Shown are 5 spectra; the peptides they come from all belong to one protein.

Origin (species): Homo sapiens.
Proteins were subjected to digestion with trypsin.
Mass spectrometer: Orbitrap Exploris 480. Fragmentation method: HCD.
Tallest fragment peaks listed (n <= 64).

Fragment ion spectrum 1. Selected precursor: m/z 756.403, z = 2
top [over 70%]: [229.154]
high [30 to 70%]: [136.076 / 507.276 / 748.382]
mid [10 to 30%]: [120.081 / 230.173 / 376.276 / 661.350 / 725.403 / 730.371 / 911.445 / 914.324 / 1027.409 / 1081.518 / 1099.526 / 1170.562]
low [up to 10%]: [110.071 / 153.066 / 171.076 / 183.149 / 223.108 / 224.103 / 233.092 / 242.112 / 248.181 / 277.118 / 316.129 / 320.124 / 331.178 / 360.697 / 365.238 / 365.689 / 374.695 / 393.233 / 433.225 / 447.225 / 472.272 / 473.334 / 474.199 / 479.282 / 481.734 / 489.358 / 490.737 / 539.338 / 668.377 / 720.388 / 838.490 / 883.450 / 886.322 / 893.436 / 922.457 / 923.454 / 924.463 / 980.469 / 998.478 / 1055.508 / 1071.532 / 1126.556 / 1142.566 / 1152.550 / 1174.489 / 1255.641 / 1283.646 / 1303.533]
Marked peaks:
136.076	Imm-Y
224.103	PGS-H2O internal
229.154	y2+
242.112	PGS internal
365.238	a1+
393.233	b1+
479.282	a2+
507.276	b2+
661.350	b4+
720.388	a5+
730.371	b5-H2O+
748.382	b5+
883.450	a6+
893.436	b6-H2O+
911.445	b6+
980.469	b7-H2O+
998.478	b7+
1071.532	a8+
1081.518	b8-H2O+
1099.526	b8+
1142.566	a9+
1152.550	b9-H2O+
1170.562	b9+
1283.646	b10+
Candidates, best first: {"(+229.16)-YNPGSYSTAIPL": "confident, 99%"}

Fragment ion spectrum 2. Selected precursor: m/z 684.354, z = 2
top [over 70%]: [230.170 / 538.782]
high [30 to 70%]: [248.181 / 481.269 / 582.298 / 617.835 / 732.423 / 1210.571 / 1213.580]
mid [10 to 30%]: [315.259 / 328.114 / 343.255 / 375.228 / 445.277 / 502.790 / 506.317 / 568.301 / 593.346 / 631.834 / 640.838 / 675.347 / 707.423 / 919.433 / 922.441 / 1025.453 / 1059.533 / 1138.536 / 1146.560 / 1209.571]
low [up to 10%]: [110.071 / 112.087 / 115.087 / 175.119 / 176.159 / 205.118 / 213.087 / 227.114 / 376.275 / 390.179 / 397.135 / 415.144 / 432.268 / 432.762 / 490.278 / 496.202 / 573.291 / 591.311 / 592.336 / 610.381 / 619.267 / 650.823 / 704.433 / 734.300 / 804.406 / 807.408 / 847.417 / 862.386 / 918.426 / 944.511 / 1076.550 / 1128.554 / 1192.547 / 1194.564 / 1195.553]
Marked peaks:
112.087	Imm-R-NH3
205.118	y2+
213.087	PD internal
230.170	tag ion
315.259	a1+
328.114	PDD internal
343.255	b1+
415.144	PDDS internal
481.269	b6++
506.317	b2+
538.782	b7++
573.291	b8-H2O++
582.298	b8++
593.346	b3+
631.834	b9++
675.347	prec-H2O++
732.423	b4-NH3+
862.386	y8+
944.511	b6-NH3+
1025.453	y9+
1059.533	b7-NH3+
1076.550	b7+
1146.560	b8-NH3+
Candidates, best first: {"(+229.16)-IYSRPDDSVS": "confident, 99%"}

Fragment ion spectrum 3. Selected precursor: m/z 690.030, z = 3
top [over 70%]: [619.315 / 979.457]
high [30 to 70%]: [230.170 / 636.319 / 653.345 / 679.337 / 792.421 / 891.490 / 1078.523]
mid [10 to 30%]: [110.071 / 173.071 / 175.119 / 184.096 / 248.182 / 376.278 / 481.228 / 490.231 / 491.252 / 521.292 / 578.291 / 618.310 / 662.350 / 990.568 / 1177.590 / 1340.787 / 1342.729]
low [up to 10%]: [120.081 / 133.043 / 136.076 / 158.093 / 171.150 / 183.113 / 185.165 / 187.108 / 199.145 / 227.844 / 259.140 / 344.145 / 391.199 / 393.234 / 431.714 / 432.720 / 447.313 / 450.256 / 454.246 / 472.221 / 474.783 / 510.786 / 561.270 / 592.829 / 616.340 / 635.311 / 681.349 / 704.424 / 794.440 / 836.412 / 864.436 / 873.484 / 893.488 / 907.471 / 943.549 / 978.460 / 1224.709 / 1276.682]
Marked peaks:
136.076	Imm-Y
158.093	y1-NH3+
171.150	VV-CO internal
175.119	y1+
199.145	VV internal
230.170	tag ion
259.140	y2-NH3+
344.145	DK(+100.02) internal
393.234	b1+
432.720	b5++
450.256	b2+
481.228	b6-H2O++
490.231	b6++
491.252	y4+
521.292	b3+
561.270	y5-NH3+
578.291	y5+
618.310	b4-H2O+
636.319	b4+
679.337	y6+
792.421	y7+
864.436	b5+
873.484	y8-H2O+
891.490	y8+
979.457	b6+
990.568	y9+
1078.523	b7+
1177.590	b8+
Candidates, best first: {"(+229.16)-YGADK(+100.02)DVVVLTSSQTR": "fairly confident, 90%"}

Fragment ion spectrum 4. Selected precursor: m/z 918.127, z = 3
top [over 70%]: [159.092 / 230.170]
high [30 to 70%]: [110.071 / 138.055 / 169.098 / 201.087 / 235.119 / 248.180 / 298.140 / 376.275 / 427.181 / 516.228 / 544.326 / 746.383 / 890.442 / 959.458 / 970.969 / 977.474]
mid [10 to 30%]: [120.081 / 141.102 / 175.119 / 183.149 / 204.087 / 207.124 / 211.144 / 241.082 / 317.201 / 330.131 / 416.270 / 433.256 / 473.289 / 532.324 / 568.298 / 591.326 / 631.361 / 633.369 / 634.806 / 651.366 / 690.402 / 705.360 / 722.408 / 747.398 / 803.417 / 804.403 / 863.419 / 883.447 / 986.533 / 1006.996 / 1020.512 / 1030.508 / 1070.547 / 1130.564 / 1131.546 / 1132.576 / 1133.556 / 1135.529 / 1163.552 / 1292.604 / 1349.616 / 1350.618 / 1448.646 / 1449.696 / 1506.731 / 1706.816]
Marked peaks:
110.071	Imm-H
141.102	PA-CO internal
159.092	Imm-W
169.098	PA internal
201.087	y2-H2O+
207.124	PH-CO internal
230.170	tag ion
235.119	PH internal
298.140	PAE internal
317.201	b1+
330.131	y3-H2O+
416.270	b2+
427.181	PAEE internal
433.256	PHVV internal
473.289	b3+
516.228	y5+
532.324	PHVVV internal
544.326	b4+
631.361	b5+
746.383	b6+
803.417	b7+
890.442	b8+
959.458	b9-H2O+
977.474	b9+
1130.564	y11-H2O+
1131.546	y23-H2O++
1163.552	b10+
1292.604	b11+
1349.616	b12+
1350.618	b12+ M+1
Candidates, best first: {"(+229.16)-SVGASDGSSWEGVGVTPHVVVPAEEA": "confident, 99%"}

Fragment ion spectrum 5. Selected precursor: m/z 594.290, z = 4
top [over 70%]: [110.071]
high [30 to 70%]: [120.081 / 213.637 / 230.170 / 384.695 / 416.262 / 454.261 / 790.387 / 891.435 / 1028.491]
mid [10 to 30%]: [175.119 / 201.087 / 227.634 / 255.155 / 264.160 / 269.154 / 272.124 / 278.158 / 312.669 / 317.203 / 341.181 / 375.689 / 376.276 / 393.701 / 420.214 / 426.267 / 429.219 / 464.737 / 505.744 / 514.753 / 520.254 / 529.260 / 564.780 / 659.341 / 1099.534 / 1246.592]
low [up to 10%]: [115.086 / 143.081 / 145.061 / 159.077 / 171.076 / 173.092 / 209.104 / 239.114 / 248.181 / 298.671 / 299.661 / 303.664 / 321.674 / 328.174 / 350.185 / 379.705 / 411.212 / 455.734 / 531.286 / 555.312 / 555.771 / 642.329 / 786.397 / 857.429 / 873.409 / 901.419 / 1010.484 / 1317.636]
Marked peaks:
110.071	Imm-H
115.086	AA-CO internal
120.081	Imm-F
143.081	AA internal
145.061	SG internal
159.077	SA internal
173.092	AE-CO internal
175.119	y1+
201.087	AE internal
209.104	AH internal
227.634	b2++
230.170	tag ion
239.114	HT internal
269.154	b3-H2O++
272.124	AAE internal
278.158	b3++
312.669	b4-H2O++
317.203	b1+
321.674	b4++
341.181	b5-H2O++
350.185	b5++
384.695	b6-H2O++
393.701	b6++
416.262	y3+
420.214	b7-H2O++
426.267	a2+
429.219	b7++
454.261	b2+
455.734	b8-H2O++
464.737	b8++
505.744	y8-H2O++
514.753	y8++
520.254	b9-H2O++
529.260	b9++
531.286	y4+
555.312	b3+
555.771	b10-H2O++
564.780	b10++
659.341	y5+
786.397	b6+
790.387	y6+
857.429	b7+
891.435	y7+
901.419	y17-H2O++
1010.484	y8-H2O+
1028.491	y8+
1099.534	y9+
1246.592	y10+
1317.636	y11+
Candidates, best first: {"(+229.16)-SHTSGSAAEAFAHTMQDLQR": "confident, 99%"}

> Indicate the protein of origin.
Retinol-binding protein 3 (RBP3, P10745).

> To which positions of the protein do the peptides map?
YGADKDVVVLTSSQTR (221-236), YNPGSYSTAIPL (784-795), SHTSGSAAEAFAHTMQDLQR (845-864), IYSRPDDSVS (1111-1120), SVGASDGSSWEGVGVTPHVVVPAEEA (1197-1222).

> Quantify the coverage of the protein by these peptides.
Covered: 84 of 1247 residues = 7%.